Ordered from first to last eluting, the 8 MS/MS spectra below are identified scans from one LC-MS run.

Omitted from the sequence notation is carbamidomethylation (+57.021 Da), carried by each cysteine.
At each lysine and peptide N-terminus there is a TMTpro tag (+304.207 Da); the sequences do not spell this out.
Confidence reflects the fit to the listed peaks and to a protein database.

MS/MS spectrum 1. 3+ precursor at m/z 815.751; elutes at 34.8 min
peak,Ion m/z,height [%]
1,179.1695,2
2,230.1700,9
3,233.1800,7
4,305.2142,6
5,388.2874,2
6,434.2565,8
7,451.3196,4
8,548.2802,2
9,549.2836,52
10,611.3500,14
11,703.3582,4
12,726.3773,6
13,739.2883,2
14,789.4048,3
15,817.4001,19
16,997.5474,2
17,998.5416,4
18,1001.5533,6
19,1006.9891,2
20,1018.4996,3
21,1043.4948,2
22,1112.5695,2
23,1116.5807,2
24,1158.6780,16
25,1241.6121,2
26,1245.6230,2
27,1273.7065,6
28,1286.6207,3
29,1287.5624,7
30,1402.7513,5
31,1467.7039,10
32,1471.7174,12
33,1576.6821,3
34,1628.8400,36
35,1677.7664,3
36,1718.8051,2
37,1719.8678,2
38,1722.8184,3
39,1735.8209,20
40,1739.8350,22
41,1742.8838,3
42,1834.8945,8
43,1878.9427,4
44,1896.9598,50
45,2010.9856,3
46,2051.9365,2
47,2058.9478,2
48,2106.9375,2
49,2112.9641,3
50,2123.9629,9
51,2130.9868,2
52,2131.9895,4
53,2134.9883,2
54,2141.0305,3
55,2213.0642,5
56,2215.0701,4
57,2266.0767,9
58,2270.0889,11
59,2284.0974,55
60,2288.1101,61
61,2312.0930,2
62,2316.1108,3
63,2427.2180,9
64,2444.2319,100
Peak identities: y1 +K 451.3196 | y2 +C 611.3500 | y3 +D 726.3773 | y4 +K 1158.6780 | y5 +D 1273.7065 | y6 +E 1402.7513 | y8 +PE 1628.8400 | y9 +N 1742.8838 | y11 +PG 1896.9598 | b1 +E 434.2565 | b2 +D 549.2836 | b4 +PG 703.3582 | b5 +N 817.4001 | b7 +PE 1043.4948 | b9 +ED 1287.5624 | b10 +K 1719.8678 | b11 +D 1834.8945 | y11-H2O 1878.9427 | a5 789.4048 | int PEEDKD 1018.4996 | tag ion 305.2142
Rank 1: EDPGNPEEDKDCK
Confidence in the match: 0.99
Runners-up: -
Formula: C84[13C]21H168N20[15N]6O37S | Share of listed intensity explained: 38% | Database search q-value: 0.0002 | Precursor neutral mass: 2444.231 Da | Residues the ladder does not order: P3-G4, P6-E7

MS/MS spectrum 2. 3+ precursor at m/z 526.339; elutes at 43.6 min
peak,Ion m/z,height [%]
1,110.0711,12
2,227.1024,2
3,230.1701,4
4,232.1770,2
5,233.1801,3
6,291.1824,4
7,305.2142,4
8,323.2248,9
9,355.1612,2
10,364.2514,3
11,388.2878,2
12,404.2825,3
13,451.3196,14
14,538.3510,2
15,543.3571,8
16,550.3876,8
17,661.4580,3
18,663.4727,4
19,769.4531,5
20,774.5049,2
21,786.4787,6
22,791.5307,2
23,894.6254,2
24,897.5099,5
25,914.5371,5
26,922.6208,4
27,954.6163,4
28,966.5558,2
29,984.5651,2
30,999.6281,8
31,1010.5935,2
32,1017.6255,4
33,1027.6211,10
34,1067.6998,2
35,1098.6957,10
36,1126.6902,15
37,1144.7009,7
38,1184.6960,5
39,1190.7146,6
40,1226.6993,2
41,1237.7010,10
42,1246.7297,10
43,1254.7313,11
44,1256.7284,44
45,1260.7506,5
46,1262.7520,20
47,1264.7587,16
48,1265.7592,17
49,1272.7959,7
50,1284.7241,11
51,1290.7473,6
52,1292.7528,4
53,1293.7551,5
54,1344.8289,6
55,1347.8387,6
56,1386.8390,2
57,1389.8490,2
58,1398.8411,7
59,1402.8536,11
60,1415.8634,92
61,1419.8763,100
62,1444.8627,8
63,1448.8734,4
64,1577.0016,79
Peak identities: y1 +K 451.3196 | y2 +V 550.3876 | y3 +L 663.4727 | y4 +Q 791.5307 | y6 +PE 1017.6255 | b1 +V 404.2825 | b4 +RPE 786.4787 | b5 +Q 914.5371 | b6 +L 1027.6211 | b7 +V 1126.6902 | y4-NH3 774.5049 | b2-NH3 543.3571 | b4-NH3 769.4531 | b5-NH3 897.5099 | b6-NH3 1010.5935 | a6 999.6281 | a7 1098.6957 | parent 1577.0016 | tag ion 305.2142
Rank 1: VRPEQLVK
Confidence in the match: 0.90
Runners-up: -
Formula: C59[13C]14H127N15[15N]4O18 | Share of listed intensity explained: 29% | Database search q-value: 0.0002 | Precursor neutral mass: 1575.995 Da | Residues the ladder does not order: P3-E4

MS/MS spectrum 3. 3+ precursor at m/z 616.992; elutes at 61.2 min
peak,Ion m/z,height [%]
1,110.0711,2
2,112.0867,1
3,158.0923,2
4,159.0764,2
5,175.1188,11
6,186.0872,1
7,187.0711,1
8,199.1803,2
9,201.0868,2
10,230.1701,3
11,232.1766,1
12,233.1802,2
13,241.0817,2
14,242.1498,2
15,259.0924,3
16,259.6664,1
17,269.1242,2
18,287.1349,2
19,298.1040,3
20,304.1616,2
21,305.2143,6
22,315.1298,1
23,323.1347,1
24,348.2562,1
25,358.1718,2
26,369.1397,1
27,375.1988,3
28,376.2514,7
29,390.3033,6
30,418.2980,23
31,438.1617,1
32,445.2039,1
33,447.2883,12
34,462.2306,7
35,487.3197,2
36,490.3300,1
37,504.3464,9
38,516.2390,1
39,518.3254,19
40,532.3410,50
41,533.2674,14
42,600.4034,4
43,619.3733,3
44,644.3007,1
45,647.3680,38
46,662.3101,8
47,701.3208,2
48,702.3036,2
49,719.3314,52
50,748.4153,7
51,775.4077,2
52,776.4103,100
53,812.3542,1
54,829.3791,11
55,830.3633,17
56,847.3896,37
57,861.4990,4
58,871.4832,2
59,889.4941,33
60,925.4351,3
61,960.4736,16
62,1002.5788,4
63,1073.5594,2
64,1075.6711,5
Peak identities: y1 +R 175.1188 | y2 +E 304.1616 | y3 +A 375.1988 | y4 +S 462.2306 | y5 +A 533.2674 | y6 +E 662.3101 | y7 +G 719.3314 | y8 +Q 847.3896 | y9 +L 960.4736 | y10 +L 1073.5594 | b1 +A 376.2514 | b2 +A 447.2883 | b3 +A 518.3254 | b4 +E 647.3680 | b5 +E 776.4103 | b6 +L 889.4941 | b7 +L 1002.5788 | y1-NH3 158.0923 | y2-NH3 287.1349 | y3-NH3 358.1718 | y4-NH3 445.2039 | y5-NH3 516.2390 | y6-H2O 644.3007 | y7-H2O 701.3208 | y7-NH3 702.3036 | y8-H2O 829.3791 | y8-NH3 830.3633 | b6-H2O 871.4832 | a1 348.2562 | a3 490.3300 | a4 619.3733 | a5 748.4153 | a6 861.4990 | int AS 159.0764 | int QG 186.0872 | int GE 187.0711 | int AE 201.0868 | int EE-H2O 241.0817 | int LQ 242.1498 | int EE 259.0924 | int QGE 315.1298 | immonium R-NH3 112.0867 | tag ion 305.2143
Rank 1: AAAEELLQGEASAER
Confidence in the match: 0.99
Runners-up: -
Formula: C71[13C]7H130N20[15N]2O29 | Share of listed intensity explained: 78% | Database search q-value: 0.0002 | Precursor neutral mass: 1847.954 Da | Residues the ladder does not order: none

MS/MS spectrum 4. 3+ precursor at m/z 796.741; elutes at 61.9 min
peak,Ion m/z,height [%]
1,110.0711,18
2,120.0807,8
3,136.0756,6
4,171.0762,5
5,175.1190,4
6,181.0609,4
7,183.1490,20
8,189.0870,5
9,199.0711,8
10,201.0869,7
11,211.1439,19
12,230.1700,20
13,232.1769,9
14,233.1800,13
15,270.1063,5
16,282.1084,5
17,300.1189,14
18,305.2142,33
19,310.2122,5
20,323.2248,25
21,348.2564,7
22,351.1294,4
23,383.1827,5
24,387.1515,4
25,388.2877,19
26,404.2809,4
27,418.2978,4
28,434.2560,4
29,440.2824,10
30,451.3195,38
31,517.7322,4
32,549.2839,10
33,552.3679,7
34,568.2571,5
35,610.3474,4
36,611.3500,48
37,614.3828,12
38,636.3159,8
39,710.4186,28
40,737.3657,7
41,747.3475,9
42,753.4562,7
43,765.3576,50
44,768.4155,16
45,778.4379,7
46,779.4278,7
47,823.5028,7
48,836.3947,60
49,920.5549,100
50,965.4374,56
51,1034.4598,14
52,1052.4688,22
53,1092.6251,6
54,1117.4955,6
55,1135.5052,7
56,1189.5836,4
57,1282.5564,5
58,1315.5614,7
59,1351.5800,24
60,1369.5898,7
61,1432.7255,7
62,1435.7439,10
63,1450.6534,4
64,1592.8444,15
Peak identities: y1 +K 451.3195 | y2 +C 611.3500 | y3 +V 710.4186 | y4 +L 823.5028 | y5 +P 920.5549 | b1 +E 434.2560 | b2 +D 549.2839 | b3 +S 636.3159 | b4 +E 765.3576 | b5 +A 836.3947 | b6 +E 965.4374 | b7 +S 1052.4688 | b9 +TE 1282.5564 | b10 +S 1369.5898 | b4-H2O 747.3475 | b7-H2O 1034.4598 | b8-H2O 1135.5052 | b10-H2O 1351.5800 | b11-H2O 1450.6534 | a4 737.3657 | int ST-H2O 171.0762 | int PL-CO 183.1490 | int ST 189.0870 | int EA 201.0869 | int PL 211.1439 | int VPL 310.2122 | tag ion 305.2142
Rank 1: EDSEAESTESVPLVCK
Confidence in the match: 0.99
Runners-up: -
Formula: C88[13C]14H168N20[15N]4O38S | Share of listed intensity explained: 65% | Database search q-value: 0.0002 | Precursor neutral mass: 2387.201 Da | Residues the ladder does not order: T8-E9

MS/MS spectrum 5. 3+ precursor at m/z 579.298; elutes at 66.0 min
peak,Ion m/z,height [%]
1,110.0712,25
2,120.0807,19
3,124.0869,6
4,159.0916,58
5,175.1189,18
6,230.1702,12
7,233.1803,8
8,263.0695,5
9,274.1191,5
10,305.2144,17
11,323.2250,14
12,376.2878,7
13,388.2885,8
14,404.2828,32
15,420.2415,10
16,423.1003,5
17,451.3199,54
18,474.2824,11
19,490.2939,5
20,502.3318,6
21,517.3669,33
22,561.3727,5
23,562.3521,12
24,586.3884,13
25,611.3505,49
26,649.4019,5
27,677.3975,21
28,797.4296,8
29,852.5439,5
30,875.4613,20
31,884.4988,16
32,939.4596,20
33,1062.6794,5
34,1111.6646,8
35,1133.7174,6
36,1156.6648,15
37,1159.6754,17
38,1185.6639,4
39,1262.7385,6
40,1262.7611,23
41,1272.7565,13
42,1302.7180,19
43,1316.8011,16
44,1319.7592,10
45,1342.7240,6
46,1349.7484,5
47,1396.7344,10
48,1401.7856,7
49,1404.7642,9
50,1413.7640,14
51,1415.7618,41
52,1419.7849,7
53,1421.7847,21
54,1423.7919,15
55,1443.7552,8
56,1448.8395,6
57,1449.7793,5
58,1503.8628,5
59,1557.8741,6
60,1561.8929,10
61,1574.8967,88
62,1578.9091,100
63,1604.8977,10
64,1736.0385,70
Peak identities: y1 +K 451.3199 | y2 +C 611.3505 | y3 +W 797.4296 | b1 +V 404.2828 | b2 +L 517.3669 | b3 +C 677.3975 | b5 +M[+15.9949]D 939.4596 | b5-CH4SO 875.4613 | a1 376.2878 | a3 649.4019 | int CM[+15.9949]D 423.1003 | immonium W 159.0916 | tag ion 305.2144
Rank 1: VLCM[+15.9949]DWCK
Confidence in the match: 0.99
Runners-up: -
Formula: C63[13C]14H124N14[15N]4O20S3 | Share of listed intensity explained: 29% | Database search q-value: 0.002 | Precursor neutral mass: 1734.872 Da | Residues the ladder does not order: M4-D5
Likely interfering peptide: DKPLAEWLR/3 at m/z 579.35, with y1 175.1189 | y3 474.2824 | b2 852.5439 | y7 884.4988 | b4 1062.6794 | b5 1133.7174 | b6 1262.7611 | y8 1316.8011 | b7 1448.8395

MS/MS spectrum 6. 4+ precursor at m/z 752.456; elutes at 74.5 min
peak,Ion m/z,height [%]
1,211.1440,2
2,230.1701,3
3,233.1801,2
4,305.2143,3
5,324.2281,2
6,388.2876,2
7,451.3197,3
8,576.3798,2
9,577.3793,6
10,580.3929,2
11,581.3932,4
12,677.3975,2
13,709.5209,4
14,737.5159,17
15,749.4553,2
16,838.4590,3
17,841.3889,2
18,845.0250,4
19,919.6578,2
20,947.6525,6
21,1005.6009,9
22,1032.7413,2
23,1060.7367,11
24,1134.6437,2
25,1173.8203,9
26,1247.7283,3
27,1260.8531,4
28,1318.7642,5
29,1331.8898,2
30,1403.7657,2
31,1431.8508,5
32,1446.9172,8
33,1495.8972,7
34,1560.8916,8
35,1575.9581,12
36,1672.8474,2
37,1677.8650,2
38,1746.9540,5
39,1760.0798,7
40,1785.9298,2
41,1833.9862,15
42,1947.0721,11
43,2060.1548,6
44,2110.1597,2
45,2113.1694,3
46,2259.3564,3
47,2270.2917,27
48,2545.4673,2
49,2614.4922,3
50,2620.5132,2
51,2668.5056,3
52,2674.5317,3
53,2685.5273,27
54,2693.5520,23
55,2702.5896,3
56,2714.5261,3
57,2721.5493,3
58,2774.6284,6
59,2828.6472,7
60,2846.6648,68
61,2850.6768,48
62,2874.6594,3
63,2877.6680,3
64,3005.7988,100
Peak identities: y1 +K 451.3197 | y6 1005.6009 | y7 +E 1134.6437 | y8 +L 1247.7283 | y9 +A 1318.7642 | y10 +L 1431.8508 | y11 +E 1560.8916 | y12^2 +D 838.4590 | y13 +A 1746.9540 | y14 +S 1833.9862 | y15 +L 1947.0721 | y16 +L 2060.1548 | y18 +PL 2270.2917 | b1 +K 737.5159 | b3 +PL 947.6525 | b4 +L 1060.7367 | b5 +L 1173.8203 | b6 +S 1260.8531 | b7 +A 1331.8898 | b8 +D 1446.9172 | b9 +E 1575.9581 | b10^2 +L 845.0250 | b11 +A 1760.0798 | b15 2259.3564 | a1 709.5209 | a3 919.6578 | a4 1032.7413 | int PLL 324.2281 | tag ion 305.2143
Rank 1: KPLLLSADELALETRPAEK
Confidence in the match: 0.99
Runners-up: -
Formula: C117[13C]21H235N27[15N]6O39 | Share of listed intensity explained: 36% | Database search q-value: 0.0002 | Precursor neutral mass: 3005.795 Da | Residues the ladder does not order: P2-L3, T14-R15, P16-E18

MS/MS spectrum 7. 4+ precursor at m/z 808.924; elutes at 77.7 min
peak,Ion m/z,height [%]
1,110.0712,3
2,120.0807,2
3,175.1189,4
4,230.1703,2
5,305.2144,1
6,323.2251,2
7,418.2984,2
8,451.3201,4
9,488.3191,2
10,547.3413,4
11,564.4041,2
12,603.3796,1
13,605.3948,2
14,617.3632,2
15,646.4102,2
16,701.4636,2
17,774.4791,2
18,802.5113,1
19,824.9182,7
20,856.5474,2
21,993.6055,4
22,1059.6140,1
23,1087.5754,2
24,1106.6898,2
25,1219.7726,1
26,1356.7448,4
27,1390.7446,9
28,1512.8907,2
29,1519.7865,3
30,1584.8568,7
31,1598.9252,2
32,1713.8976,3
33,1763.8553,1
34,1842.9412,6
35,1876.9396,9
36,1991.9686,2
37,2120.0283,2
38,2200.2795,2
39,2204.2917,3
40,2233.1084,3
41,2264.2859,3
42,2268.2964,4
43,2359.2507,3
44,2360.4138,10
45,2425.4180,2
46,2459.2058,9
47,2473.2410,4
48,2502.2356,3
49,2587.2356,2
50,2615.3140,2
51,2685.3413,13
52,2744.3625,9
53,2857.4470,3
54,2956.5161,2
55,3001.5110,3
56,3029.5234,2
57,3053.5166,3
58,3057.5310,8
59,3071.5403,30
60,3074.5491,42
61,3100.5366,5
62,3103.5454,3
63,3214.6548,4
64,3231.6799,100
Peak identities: y1 +R 175.1189 | y4 +IVT 488.3191 | y5 +E 617.3632 | y9 1087.5754 | y11 +FR 1390.7446 | y12 +E 1519.7865 | y13^2 +E 824.9182 | y14 +D 1763.8553 | y15 +L 1876.9396 | y16 +D 1991.9686 | y17 +Q 2120.0283 | y18 +L 2233.1084 | y20 +PE 2459.2058 | y21 +R 2615.3140 | b1 +L 418.2984 | b2 +E 547.3413 | b4 +AR 774.4791 | b9 1356.7448 | b11 +LD 1584.8568 | b12 +E 1713.8976 | b13 +E 1842.9412 | immonium F 120.0807 | tag ion 305.2144
Rank 1: LEARPELQDLDEEFRENNIEIVTR
Confidence in the match: 0.99
Runners-up: -
Formula: C133[13C]7H227N37[15N]2O48 | Share of listed intensity explained: 23% | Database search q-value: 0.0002 | Precursor neutral mass: 3231.667 Da | Residues the ladder does not order: P5-E6, F14-R15, E16-I19, I21-T23

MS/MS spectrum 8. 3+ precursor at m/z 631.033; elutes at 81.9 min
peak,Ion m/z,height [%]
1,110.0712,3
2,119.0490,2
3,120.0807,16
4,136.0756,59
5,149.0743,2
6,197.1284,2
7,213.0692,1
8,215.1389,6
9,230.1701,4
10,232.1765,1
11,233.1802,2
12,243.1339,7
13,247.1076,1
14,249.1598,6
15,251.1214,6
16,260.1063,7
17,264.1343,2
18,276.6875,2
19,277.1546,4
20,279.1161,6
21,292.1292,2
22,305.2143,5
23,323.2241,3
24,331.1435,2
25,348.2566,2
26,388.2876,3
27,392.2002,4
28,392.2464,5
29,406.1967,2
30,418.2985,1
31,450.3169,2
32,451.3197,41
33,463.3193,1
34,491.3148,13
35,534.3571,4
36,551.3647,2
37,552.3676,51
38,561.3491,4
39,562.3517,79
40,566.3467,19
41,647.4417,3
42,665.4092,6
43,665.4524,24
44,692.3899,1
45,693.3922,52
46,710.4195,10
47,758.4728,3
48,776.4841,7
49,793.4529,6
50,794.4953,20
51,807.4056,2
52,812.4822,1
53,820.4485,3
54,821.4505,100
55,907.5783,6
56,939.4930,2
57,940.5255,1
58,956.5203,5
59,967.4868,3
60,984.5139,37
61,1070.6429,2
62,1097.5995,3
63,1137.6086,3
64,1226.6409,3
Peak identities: y1 +K 451.3197 | y2 +T 552.3676 | y2^2 276.6875 | y3 +L 665.4524 | y4 +E 794.4953 | y5 +L 907.5783 | y6 +Y 1070.6429 | b1 +S 392.2464 | b2 +V 491.3148 | b3 +A 562.3517 | b4 +M 693.3922 | b5 +Q 821.4505 | b6 +Y 984.5139 | b7 +L 1097.5995 | b8 +E 1226.6409 | y3-H2O 647.4417 | y4-H2O 776.4841 | b6-NH3 967.4868 | a2 463.3193 | a3 534.3571 | a5 793.4529 | a6 956.5203 | int LT-H2O 197.1284 | int LT 215.1389 | int LE 243.1339 | int YL-CO 249.1598 | int MQ 260.1063 | int QY-CO 264.1343 | int YL 277.1546 | int QY 292.1292 | int AMQ 331.1435 | int YLE 406.1967 | immonium Y 136.0756 | tag ion 305.2143
Rank 1: SVAMQYLELTK
Confidence in the match: 0.99
Runners-up: -
Formula: C73[13C]14H145N15[15N]4O24S | Share of listed intensity explained: 83% | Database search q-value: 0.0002 | Precursor neutral mass: 1890.077 Da | Residues the ladder does not order: none

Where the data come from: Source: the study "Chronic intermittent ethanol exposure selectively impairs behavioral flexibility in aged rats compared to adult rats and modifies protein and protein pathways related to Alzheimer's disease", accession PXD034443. Sample species: Rattus norvegicus. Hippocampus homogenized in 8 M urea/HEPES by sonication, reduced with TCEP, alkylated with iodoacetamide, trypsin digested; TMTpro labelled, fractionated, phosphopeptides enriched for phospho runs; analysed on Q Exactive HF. Experimental condition: material: hippocampus; time: aged (70 weeks old at start); tmt mix: ethanol gavage and water gavage rats; fraction: 11. Protein digestion was performed with trypsin. Recorded on Q Exactive HF.